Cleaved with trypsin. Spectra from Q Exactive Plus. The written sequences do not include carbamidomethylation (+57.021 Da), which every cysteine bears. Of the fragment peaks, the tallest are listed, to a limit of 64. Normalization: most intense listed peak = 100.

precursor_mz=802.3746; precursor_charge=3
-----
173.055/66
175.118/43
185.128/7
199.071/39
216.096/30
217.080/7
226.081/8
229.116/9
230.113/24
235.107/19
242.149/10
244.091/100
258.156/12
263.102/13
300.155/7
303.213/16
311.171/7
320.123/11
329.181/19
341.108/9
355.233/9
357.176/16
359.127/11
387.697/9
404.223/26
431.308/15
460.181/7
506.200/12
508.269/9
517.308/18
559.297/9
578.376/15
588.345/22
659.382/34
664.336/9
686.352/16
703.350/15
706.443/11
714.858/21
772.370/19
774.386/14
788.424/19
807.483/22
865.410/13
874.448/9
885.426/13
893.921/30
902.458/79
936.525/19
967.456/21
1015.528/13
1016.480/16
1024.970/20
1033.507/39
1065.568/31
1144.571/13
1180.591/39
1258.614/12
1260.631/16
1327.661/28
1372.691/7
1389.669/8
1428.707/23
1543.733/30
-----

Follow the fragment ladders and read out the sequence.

Given a precursor m/z of 802.3746 and a charge of 3+, the neutral mass equals 2404.102 Da.

y series, read from the C-terminus, beginning at water plus a proton (19.018):
y1 175.118: +156.100 = R
y2 303.213: +128.095 = K
y3 431.308: +128.095 = K
y4 578.376: +147.068 = F
y6 807.483: +229.107 = possibly Q + T (order not shown)
y7 936.525: +129.042 = E
y8 1065.568: +129.043 = E
y9 1180.591: +115.023 = D
y10 1327.661: +147.070 = F
y11 1428.707: +101.046 = T
y12 1543.733: +115.026 = D
From the end of the y ladder to the whole peptide (MH+): 861.38 = an open gap

b ions read from the N-terminal end; the starting point is a proton (1.007):
b2 173.055: +172.048 = possibly D + G (order not shown)
b3 244.091: +71.036 = A
b4 357.176: +113.085 = L/I

Given the precursor mass, the b ion at 357.176 and the y ion at 1543.733 break bonds that are 505.21 apart: an open gap

Result: (172.048 Da)AL(505.21 Da)DTFDEE(229.107 Da)FKKR, incomplete where a mass is shown. L stands for leucine or isoleucine, which have the same mass.

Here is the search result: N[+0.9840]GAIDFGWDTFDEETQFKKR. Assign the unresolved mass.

172.048 Da is N[+0.9840]G, whose residues add up to 172.048.
505.21 Da is DFGW, whose residues add up to 505.196.
229.107 Da is TQ, whose residues add up to 229.106.
Peptide mass: 2404.097 Da (calculated).

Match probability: 98%
Marked peaks:
- 175.118: y(1)
- 303.213: y(2)
- 431.308: y(3)
- 578.376: y(4)
- 807.483: y(6)
- 936.525: y(7)
- 1065.568: y(8)
- 1180.591: y(9)
- 1327.661: y(10)
- 664.336: y(10)(2+)
- 1428.707: y(11)
- 714.858: y(11)(2+)
- 1543.733: y(12)
- 772.370: y(12)(2+)
- 865.410: y(13)(2+)
- 893.921: y(14)(2+)
- 967.456: y(15)(2+)
- 1024.970: y(16)(2+)
- 173.055: b(2)
- 244.091: b(3)
- 357.176: b(4)
- 226.081: b(3)-H2O
- 216.096: a(3)
- 329.181: a(4)
- 185.128: internal-AI
- 199.071: internal-DT-H2O
- 217.080: internal-DT
- 229.116: internal-ID
- 230.113: internal-TQ
- 235.107: internal-DF-CO
- 242.149: internal-GAI
- 263.102: internal-DF
- 300.155: internal-AID
- 320.123: internal-DFG
- 460.181: internal-GWDT
- 506.200: internal-DFGW